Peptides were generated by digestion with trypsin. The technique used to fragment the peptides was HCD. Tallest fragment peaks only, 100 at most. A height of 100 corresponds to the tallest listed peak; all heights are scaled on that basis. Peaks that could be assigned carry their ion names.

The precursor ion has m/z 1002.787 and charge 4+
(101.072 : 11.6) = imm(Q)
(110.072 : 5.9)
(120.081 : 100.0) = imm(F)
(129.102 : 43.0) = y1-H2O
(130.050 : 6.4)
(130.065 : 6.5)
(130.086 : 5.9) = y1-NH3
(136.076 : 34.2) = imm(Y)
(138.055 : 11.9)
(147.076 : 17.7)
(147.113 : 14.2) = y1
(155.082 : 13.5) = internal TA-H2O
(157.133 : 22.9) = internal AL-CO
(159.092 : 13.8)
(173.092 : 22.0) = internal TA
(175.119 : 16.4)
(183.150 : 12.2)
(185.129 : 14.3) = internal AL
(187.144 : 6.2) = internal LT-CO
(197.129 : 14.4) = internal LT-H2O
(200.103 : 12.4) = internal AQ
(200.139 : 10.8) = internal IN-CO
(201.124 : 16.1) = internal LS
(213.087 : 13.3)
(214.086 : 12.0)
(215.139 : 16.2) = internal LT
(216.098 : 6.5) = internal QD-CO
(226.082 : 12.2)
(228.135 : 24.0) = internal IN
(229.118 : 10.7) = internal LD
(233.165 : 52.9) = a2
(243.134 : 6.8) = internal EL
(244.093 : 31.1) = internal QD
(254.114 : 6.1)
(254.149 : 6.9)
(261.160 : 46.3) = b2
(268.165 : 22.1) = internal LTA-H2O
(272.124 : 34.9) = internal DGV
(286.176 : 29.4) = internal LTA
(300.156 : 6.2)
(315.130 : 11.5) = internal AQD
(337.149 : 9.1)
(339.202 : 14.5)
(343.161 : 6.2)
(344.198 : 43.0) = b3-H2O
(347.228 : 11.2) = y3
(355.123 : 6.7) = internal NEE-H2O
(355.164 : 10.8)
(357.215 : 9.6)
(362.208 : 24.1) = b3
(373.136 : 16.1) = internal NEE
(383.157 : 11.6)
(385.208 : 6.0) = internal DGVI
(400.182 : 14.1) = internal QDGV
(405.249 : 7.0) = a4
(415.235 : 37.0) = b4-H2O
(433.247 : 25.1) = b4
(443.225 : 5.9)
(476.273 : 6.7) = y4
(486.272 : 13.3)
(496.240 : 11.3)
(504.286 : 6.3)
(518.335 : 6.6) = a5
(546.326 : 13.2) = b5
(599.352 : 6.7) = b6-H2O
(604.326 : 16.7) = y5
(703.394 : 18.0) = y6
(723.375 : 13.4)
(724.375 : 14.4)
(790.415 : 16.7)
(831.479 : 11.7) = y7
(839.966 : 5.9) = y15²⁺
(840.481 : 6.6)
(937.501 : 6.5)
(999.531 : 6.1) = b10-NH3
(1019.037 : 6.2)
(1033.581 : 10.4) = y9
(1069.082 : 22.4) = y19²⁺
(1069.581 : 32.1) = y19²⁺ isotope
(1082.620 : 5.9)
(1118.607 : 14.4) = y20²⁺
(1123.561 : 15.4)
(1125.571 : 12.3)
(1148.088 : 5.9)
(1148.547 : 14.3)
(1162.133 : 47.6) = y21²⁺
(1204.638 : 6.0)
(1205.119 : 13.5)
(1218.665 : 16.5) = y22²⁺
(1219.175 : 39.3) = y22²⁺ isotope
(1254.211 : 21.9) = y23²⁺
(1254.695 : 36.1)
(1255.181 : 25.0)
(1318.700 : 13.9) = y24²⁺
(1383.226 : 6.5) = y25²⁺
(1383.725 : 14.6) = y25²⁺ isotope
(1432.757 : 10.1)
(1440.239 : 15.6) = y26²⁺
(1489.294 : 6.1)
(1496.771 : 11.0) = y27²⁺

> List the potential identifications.
FLTALAQDGVINEEALSVTELDRVYGGLTTKVQESLK
Posterior probability: 0.99
Runners-up: n/a

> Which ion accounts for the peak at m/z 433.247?
At m/z 433.247 the ion is b4, which denotes the first 4 residues (FLTA), charge 1+.